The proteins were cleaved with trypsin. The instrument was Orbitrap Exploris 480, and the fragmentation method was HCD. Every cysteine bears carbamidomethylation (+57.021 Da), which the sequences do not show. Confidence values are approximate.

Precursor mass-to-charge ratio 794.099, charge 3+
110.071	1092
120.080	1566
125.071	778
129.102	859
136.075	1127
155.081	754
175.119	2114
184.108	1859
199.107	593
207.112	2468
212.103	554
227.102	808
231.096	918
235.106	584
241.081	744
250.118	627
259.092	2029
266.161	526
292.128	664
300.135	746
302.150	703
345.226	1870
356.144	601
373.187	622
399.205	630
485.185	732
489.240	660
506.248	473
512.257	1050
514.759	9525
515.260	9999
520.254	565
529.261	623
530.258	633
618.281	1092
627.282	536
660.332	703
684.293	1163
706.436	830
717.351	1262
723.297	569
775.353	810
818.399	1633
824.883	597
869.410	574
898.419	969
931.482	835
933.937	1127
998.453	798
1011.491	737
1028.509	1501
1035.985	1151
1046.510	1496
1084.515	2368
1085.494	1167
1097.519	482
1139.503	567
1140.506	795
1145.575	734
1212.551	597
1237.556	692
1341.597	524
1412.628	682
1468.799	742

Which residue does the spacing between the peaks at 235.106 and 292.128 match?
Taking the difference yields 57.022, in agreement with glycine (G), residue mass 57.021.

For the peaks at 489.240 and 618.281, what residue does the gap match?
A residue mass of 129.043, that of glutamate (E), matches the observed gap of 129.041.

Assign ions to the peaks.
y1 = 175.119 | y4 = 489.240 | y5 = 618.281 | y6 = 717.351 | y7 = 818.399 | y8 = 931.482 | y9 = 1046.510 | y10 = 1145.575 | y13 = 1468.799 | b2 = 235.106 | b3 = 292.128 | a2 = 207.112 | Imm-H = 110.071 | Imm-F = 120.080

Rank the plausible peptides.
* SFGELLHKPLLVDLTVEEGQR (confidence 99%)
Probable second peptide in the scan: NPPGFAFVEFEDPRDAEDAVR, charge 3, m/z 793.37; its peaks: b2 = 212.103 | y3 = 345.226 | y6 = 660.332 | y7 = 775.353 | y9 = 1028.509